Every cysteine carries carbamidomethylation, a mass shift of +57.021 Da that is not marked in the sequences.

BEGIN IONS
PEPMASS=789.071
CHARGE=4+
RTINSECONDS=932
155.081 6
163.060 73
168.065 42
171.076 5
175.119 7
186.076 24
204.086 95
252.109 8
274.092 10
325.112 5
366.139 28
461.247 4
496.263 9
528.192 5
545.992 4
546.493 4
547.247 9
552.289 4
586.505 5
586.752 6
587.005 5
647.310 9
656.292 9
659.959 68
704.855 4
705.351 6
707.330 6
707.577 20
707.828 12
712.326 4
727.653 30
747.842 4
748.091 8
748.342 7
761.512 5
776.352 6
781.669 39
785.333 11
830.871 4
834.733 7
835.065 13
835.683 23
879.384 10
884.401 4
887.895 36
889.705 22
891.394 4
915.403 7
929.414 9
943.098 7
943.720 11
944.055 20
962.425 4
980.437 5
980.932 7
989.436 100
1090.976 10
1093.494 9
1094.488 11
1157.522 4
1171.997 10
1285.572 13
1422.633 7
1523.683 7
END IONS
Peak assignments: 175.12: y1 +R, 496.26: y4 +PSH, 656.29: y5 +C, 785.33: y6 +E, 884.40: y7 +V, 1157.52: y9 +CL, 1285.57: y11 +GA, 1422.63: y12 +H, 1523.68: y13 +T, 830.87: y14^2+ +H, 252.11: b2 +NH, 891.39: b8, 168.07: HexNAc-2H2O, 186.08: HexNAc-H2O, 204.09: HexNAc, 366.14: HexHexNAc, 528.19: Hex2HexNAc, 545.99: Y2^4+, 586.51: Y3^4+, 659.96: Y1^3+, 727.65: Y2^3+, 781.67: Y3^3+, 835.68: Y4^3+, 887.90: Y0^2+, 889.71: Y5^3+, 989.44: Y1^2+, 1090.98: Y2^2+, 1172.00: Y3^2+, 586.75: Y3^4+ M+1, 587.01: Y3^4+ M+2
Suggested sequence: NHTHGACLVECPSHR, glycosylated (about 1378 Da of glycan, composition uncertain) (confidence 0.90)

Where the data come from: The digest was prepared with trypsin. The fragments were produced by HCD.